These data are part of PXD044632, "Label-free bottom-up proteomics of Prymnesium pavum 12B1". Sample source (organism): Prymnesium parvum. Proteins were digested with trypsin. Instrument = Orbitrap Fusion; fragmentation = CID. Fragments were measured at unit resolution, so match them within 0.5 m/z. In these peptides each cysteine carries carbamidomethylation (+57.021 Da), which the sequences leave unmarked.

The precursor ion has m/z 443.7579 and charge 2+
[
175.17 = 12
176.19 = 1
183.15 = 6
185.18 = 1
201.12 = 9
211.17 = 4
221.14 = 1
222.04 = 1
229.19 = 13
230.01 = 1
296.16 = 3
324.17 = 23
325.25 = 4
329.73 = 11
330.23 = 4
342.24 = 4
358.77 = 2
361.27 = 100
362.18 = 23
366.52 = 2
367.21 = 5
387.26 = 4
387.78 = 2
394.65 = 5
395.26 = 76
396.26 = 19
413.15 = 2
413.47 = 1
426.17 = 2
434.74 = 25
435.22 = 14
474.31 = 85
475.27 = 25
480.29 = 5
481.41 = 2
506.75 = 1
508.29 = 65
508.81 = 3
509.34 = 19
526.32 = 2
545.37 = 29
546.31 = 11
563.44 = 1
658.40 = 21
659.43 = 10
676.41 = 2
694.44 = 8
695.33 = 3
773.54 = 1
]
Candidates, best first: {"EVLALWR": "99%"}
Molecular formula: C42H67N11O10 | Precursor mass error: -6.7 ppm | Bond coverage: 5 of 6 | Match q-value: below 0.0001 | Source protein: Peptidyl-prolyl cis-trans isomerase (AB1Y20_021409, A0AB34JLF8) | Order not fixed by the main ion series: E1-V2
Annotated peaks: y1 175.17 | a2 201.12 | b2-H2O 211.17 | b2 229.19 | b3-H2O 324.17 | y5²⁺ 329.73 | b3 342.24 | y2 361.27 | y2+i 362.18 | b4-H2O 395.26 | b4-H2O+i 396.26 | b4 413.15 | parent-H2O²⁺ 434.74 | y3 474.31 | y3+i 475.27 | b5-H2O 508.29 | y4 545.37 | y4+i 546.31 | y5 658.40 | y5+i 659.43 | b6-H2O 694.44 | b6-H2O+i 695.33